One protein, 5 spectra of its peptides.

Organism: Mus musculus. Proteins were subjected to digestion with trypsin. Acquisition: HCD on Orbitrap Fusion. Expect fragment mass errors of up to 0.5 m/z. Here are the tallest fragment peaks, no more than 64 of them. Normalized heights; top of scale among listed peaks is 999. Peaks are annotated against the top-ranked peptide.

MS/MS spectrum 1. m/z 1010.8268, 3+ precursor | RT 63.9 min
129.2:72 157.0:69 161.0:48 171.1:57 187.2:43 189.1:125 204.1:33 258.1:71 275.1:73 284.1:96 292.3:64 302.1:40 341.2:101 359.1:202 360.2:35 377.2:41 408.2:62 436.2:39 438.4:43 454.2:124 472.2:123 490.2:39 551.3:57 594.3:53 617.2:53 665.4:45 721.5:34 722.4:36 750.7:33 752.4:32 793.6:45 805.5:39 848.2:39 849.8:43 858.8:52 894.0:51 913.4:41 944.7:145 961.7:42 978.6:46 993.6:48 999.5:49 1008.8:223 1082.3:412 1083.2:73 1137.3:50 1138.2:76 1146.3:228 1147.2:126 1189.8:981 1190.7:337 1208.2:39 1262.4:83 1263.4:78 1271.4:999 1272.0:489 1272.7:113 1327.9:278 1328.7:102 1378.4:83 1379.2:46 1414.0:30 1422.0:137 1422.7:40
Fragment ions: [(275.1, "y2 +KK"), (438.4, "y3 +Y"), (551.3, "y4 +L"), (721.5, "y6 +GI"), (858.8, "y14++"), (894.0, "y15++ +A"), (944.7, "y16++ +T"), (1008.8, "y17++ +Q"), (1082.3, "y18++ +F"), (1146.3, "y19++ +Q"), (1189.8, "y20++ +S"), (1271.4, "y21++ +Y"), (1327.9, "y22++ +L"), (1378.4, "y23++ +T"), (1422.0, "y24++ +S"), (189.1, "b2 +ST"), (377.2, "b4 +ST"), (490.2, "b5 +L"), (171.1, "b2-H2O"), (359.1, "b4-H2O"), (472.2, "b5-H2O"), (722.4, "b7-H2O"), (161.0, "a2"), (1262.4, "y21-H2O++ or y21-NH3++"), (360.2, "b4-H2O isotope")]
Best match: STSTLYSQFQTAESENRSYEGILYKK, probability 99%

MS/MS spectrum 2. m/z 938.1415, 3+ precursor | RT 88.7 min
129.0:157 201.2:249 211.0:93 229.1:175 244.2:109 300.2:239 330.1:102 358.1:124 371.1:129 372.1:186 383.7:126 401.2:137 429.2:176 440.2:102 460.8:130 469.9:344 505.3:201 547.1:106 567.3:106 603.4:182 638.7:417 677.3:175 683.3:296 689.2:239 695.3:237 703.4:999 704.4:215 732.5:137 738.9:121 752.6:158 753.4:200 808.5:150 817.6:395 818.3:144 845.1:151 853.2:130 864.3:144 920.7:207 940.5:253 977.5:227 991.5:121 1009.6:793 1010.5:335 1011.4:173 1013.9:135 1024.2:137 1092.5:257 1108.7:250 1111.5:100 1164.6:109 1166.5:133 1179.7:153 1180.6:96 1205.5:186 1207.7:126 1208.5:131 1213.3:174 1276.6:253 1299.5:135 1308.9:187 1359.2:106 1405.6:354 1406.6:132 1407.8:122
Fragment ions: [(244.2, "y2 +PK"), (372.1, "y4 +GA"), (683.3, "y7 +PTI"), (469.9, "y10++ +PGT"), (1009.6, "y11 +A"), (505.3, "y11++"), (1108.7, "y12 +V"), (1179.7, "y13 +A"), (1308.9, "y14 +E"), (864.3, "b8"), (977.5, "b9 +I"), (1092.5, "b10 +D"), (547.1, "b10++"), (1205.5, "b11 +L"), (603.4, "b11++"), (1276.6, "b12 +A"), (638.7, "b12++"), (1405.6, "b13 +E"), (703.4, "b13++"), (817.6, "b15++ +VE"), (853.2, "b16++ +A"), (1164.6, "b23++"), (991.5, "y11-H2O"), (229.1, "b2-H2O"), (330.1, "b3-H2O"), (808.5, "b15-H2O++"), (1010.5, "y11 isotope"), (1180.6, "y13 isotope"), (1406.6, "b13 isotope")]
Best match: MDTECKGVIDLAEVEAVAPGTPTIGAPK, probability 99%

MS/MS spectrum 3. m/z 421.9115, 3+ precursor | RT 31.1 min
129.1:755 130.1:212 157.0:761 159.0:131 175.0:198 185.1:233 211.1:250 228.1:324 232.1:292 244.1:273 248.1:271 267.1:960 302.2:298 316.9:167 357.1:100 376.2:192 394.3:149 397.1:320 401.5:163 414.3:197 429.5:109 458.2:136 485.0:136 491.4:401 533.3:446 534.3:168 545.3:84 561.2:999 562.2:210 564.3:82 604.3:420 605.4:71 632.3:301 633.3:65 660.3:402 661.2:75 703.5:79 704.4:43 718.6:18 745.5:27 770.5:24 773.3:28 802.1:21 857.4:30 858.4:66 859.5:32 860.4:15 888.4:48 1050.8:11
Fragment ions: [(248.1, "y2 +TK"), (376.2, "y3 +K"), (491.4, "y4 +D"), (604.3, "y5 +L"), (703.5, "y6 +V"), (228.1, "b2 +AR"), (414.3, "b3 +W"), (561.2, "b4 +F"), (660.3, "b5 +V"), (773.3, "b6 +L"), (888.4, "b7 +D"), (129.1, "y1-H2O"), (211.1, "b2-NH3"), (397.1, "b3-NH3"), (533.3, "a4"), (745.5, "a6"), (159.0, "immonium W"), (562.2, "b4 isotope"), (605.4, "y5 isotope"), (661.2, "b5 isotope"), (704.4, "y6 isotope")]
Best match: ARWFVLDKTK, probability 99%

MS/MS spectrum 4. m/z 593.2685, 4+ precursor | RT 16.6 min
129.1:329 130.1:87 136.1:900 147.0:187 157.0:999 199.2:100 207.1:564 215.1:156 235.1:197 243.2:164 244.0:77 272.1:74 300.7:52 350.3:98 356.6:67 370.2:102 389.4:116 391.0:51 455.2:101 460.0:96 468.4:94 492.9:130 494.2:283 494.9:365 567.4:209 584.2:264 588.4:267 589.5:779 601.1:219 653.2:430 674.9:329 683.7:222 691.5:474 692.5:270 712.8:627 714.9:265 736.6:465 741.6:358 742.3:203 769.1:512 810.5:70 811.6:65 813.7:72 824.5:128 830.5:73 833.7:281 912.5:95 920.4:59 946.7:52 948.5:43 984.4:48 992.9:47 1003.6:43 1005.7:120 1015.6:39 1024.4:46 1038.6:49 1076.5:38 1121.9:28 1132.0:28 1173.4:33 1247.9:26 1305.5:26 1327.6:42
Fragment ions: [(147.0, "y1 +K"), (455.2, "y5"), (370.2, "y7++ +HM(+15.99)"), (810.5, "y8 +A"), (984.4, "y10 +SS"), (492.9, "y10++"), (1305.5, "y13 +SSF"), (653.2, "y13++"), (712.8, "y21+++"), (736.6, "y22+++ +A"), (235.1, "b2 +YA"), (350.3, "b3 +D"), (1015.6, "b20++"), (742.3, "b22+++ +HG"), (129.1, "y1-H2O"), (584.2, "y6-H2O"), (207.1, "a2"), (136.1, "immonium Y")]
Best match: YADSSGRNTLSSFSSAHM(+15.99)GGHGK, probability 99%

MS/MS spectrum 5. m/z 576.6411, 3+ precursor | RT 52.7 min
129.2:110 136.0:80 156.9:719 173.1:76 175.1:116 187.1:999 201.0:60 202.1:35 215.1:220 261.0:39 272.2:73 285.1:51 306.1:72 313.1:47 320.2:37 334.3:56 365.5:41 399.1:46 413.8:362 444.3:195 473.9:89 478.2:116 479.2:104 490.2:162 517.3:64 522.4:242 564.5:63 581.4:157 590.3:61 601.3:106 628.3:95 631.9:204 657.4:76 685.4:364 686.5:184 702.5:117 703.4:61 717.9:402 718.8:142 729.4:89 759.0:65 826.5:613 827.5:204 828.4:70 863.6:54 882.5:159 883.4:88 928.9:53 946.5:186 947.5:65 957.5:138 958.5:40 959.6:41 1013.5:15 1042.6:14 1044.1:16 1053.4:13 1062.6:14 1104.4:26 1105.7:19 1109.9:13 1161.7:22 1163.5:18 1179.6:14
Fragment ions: [(175.1, "y1 +R"), (601.3, "y5"), (702.5, "y6 +T"), (946.5, "y8 +PM(+15.99)"), (473.9, "y8++"), (522.4, "y9++ +P"), (173.1, "b3++ +RST"), (444.3, "b4 +V"), (628.3, "b6 +PS"), (685.4, "b7 +G"), (156.9, "y1-H2O"), (399.1, "y3-H2O"), (129.2, "a1"), (657.4, "a7"), (686.5, "b7 isotope"), (703.4, "y6 isotope"), (947.5, "y8 isotope")]
Best match: RSTVPSGPPM(+15.99)TAILER, probability 98%

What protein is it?
Myotubularin-related protein 5 (Sbf1, Q6ZPE2).